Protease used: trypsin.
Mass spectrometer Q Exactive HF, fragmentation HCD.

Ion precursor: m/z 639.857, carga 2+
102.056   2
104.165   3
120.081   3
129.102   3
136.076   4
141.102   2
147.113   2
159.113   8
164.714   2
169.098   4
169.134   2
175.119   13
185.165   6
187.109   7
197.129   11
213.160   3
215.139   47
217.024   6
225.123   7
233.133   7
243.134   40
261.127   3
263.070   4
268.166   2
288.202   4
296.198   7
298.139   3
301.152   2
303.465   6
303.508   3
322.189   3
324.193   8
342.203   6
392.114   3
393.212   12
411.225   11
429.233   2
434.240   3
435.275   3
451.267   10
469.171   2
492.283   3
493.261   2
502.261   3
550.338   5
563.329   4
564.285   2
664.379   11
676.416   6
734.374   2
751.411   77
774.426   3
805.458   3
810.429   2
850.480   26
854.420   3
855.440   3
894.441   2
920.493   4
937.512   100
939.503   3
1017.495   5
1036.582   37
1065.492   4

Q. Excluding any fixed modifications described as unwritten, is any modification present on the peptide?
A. None.

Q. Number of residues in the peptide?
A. Length: 11 residues.

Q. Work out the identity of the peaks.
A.
- 175.119: y1 +R
- 288.202: y2 +I
- 451.267: y3 +Y
- 550.338: y4 +V
- 664.379: y5 +N
- 751.411: y6 +S
- 850.480: y7 +V
- 937.512: y8 +S
- 1036.582: y9 +V
- 243.134: b2 +EL
- 342.203: b3 +V
- 429.233: b4 +S
- 434.240: y3-17
- 920.493: y8-17
- 225.123: b2-18
- 324.193: b3-18
- 411.225: b4-18
- 810.429: b8-18
- 102.056: a1
- 215.139: a2
- 159.113: int VS-28
- 169.098: int VS-18
- 185.165: int LV-28
- 187.109: int VS
- 213.160: int LV
- 301.152: int VSN
- 136.076: Y immonium

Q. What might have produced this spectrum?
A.
1. ELVSVSNVYIR, probability 0.99